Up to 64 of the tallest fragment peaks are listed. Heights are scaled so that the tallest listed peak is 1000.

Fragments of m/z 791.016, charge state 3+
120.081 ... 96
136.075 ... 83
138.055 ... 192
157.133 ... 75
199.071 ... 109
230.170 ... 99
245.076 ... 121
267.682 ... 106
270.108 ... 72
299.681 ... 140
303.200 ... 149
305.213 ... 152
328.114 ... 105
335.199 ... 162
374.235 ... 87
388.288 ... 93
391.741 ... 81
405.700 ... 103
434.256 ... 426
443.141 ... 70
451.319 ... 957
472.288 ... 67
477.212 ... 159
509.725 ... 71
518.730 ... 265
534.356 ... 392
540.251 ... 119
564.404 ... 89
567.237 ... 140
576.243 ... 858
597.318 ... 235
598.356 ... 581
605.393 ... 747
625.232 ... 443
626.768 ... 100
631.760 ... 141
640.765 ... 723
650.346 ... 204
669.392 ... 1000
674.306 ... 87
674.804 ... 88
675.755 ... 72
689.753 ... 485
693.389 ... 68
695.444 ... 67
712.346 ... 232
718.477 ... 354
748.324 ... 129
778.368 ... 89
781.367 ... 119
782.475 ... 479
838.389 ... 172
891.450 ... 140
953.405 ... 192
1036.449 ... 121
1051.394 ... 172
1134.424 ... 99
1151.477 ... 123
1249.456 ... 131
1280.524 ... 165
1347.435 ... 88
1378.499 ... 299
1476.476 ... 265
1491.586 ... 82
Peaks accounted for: 451.319 (y1) | 598.356 (y2) | 299.681 (y2++) | 669.392 (y3) | 335.199 (y3++) | 782.475 (y4) | 391.741 (y4++) | 434.256 (b1) | 597.318 (b2) | 712.346 (b3) | 1051.394 (b6) | 1347.435 (b8) | 1476.476 (b9) | 534.356 (y2-CH4SO) | 267.682 (y2-CH4SO++) | 605.393 (y3-CH4SO) | 303.200 (y3-CH4SO++) | 718.477 (y4-CH4SO) | 781.367 (b4-H3PO4) | 838.389 (b5-H3PO4) | 1134.424 (b7-H3PO4) | 1249.456 (b8-H3PO4) | 1378.499 (b9-H3PO4) | 1491.586 (b10-H3PO4) | 245.076 (int DE) | 136.075 (imm(Y)) | 305.213 (intact tag)
Candidate peptides: {"[TMTpro]-EYDS[Phospho]GDT[Phospho]DEIIAM[Oxidation]K[TMTpro]": 0.99}
Mods: a TMTpro tag on the N-terminus, phosphorylation on S4, phosphorylation on T7, oxidation on M13 and a TMTpro tag on K14
Chemical formula: C82[13C]14H155N17[15N]4O41P2S
Calculated mass: 2370.0236 Da
Share of listed intensity explained: 55%
Protein's organism: Homo sapiens
Neutral mass: 2370.026 Da
Order not shown by the fragments: S4-D6, T7-D8

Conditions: The biological source of the sample is Homo sapiens. Proteins were cut into peptides with trypsin. Spectra were acquired by HCD fragmentation; the instrument was Orbitrap Ascend.